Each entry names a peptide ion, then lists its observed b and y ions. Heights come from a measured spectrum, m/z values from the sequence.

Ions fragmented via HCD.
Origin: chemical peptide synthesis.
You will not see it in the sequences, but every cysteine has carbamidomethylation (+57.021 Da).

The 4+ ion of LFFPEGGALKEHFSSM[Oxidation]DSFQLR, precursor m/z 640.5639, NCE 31
175.119 94 y(1)
261.160 593 b(2)
288.203 31 y(2)
408.228 31 b(3)
416.262 78 y(3)
500.232 16 y(8)^2
563.330 140 y(4)
617.282 16 y(10)^2
642.644 31 y(17)^3
650.362 234 y(5)
685.658 31 y(18)^3
685.812 109 y(11)^2
718.009 999 y(19)^3
765.389 156 y(6)
767.032 359 y(20)^3
814.380 78 y(13)^2
870.922 78 y(14)^2
906.441 62 y(15)^2
912.424 62 y(7)
934.952 78 y(16)^2
963.462 500 y(17)^2
999.456 94 y(8)
1027.984 312 y(18)^2
1076.510 172 y(19)^2
1086.488 187 y(9)
1233.557 78 y(10)
1370.616 31 y(11)
1499.658 31 y(12)

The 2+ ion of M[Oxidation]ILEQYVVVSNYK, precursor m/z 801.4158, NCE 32
147.113 210 y(1)
261.127 989 b(2)
310.176 240 y(2)
374.211 979 b(3)
424.219 260 y(3)
503.253 180 b(4)
511.251 999 y(4)
610.320 639 y(5)
631.312 50 b(5)
709.388 599 y(6)
794.375 90 b(6)
808.456 440 y(7)
893.444 90 b(7)
971.520 679 y(8)
1099.578 440 y(9)
1228.621 659 y(10)
1341.705 539 y(11)

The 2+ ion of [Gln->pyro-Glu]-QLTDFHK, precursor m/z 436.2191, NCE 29
147.113 350 y(1)
225.123 300 b(2)
273.637 50 y(4)^2
284.172 490 y(2)
324.161 999 y(5)^2
326.171 290 b(3)
380.703 110 y(6)^2
431.240 799 y(3)
441.198 170 b(4)
546.267 849 y(4)
588.266 10 b(5)
647.315 819 y(5)
725.325 90 b(6)

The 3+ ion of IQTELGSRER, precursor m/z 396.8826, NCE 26
175.119 40 y(1)
242.150 80 b(2)
302.662 20 y(5)^2
359.204 70 y(6)^2
423.725 60 y(7)^2
474.249 999 y(8)^2
538.278 589 y(9)^2

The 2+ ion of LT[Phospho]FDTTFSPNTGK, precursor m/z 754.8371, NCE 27
147.113 240 y(1)
204.134 230 y(2)
295.105 270 b(2)
305.182 170 y(3)
516.278 739 y(5)
603.310 999 y(6)
750.378 859 y(7)
851.426 929 y(8)
952.473 759 y(9)
1067.500 839 y(10)
1214.569 649 y(11)

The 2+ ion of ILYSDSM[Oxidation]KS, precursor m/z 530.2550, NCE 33
227.175 549 b(2)
234.145 240 y(2)
381.180 140 y(3)
390.239 40 b(3)
468.212 250 y(4)
583.239 150 y(5)
670.271 470 y(6)
833.335 999 y(7)
946.419 280 y(8)

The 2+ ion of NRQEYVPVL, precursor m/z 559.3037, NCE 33
132.102 60 y(1)
231.170 60 y(2)
264.630 10 b(4)^2
271.151 20 b(2)
328.223 320 y(3)
346.162 50 b(5)^2
395.696 20 b(6)^2
399.210 10 b(3)
427.292 10 y(4)
444.222 30 b(7)^2
528.253 230 b(4)
691.316 519 b(5)
790.384 999 b(6)
887.437 10 b(7)
986.505 70 b(8)

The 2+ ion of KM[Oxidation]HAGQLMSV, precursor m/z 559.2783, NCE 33
118.086 200 y(1)
205.118 879 y(2)
271.131 20 b(5)^2
276.138 50 b(2)
335.160 589 b(6)^2
336.159 80 y(3)
391.703 999 b(7)^2
413.197 90 b(3)
457.223 200 b(8)^2
484.234 110 b(4)
500.739 120 b(9)^2
541.255 60 b(5)
669.314 410 b(6)
782.398 460 b(7)
842.419 40 y(8)
913.438 200 b(8)

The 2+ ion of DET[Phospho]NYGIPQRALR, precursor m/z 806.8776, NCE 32
175.119 519 y(1)
245.077 30 b(2)
288.203 50 y(2)
359.240 90 y(3)
370.730 250 y(6)^2
427.272 90 y(7)^2
455.783 190 y(8)^2
537.314 250 y(9)^2
594.336 689 y(10)^2
749.364 999 y(12)^2
910.558 60 y(8)

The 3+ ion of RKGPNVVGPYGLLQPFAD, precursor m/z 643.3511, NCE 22
134.045 30 y(1)
205.082 80 y(2)
352.150 10 y(3)
449.203 270 y(4)
563.312 20 b(11)^2
577.262 20 y(5)
619.854 100 b(12)^2
676.396 110 b(13)^2
740.425 999 b(14)^2
788.952 20 b(15)^2
862.486 160 b(16)^2
898.004 30 b(17)^2

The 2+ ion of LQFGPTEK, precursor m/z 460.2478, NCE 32
147.113 50 y(1)
242.150 340 b(2)
276.155 70 y(2)
339.676 20 y(6)^2
377.203 40 y(3)
474.256 220 y(4)
531.277 410 y(5)
678.346 999 y(6)
806.404 100 y(7)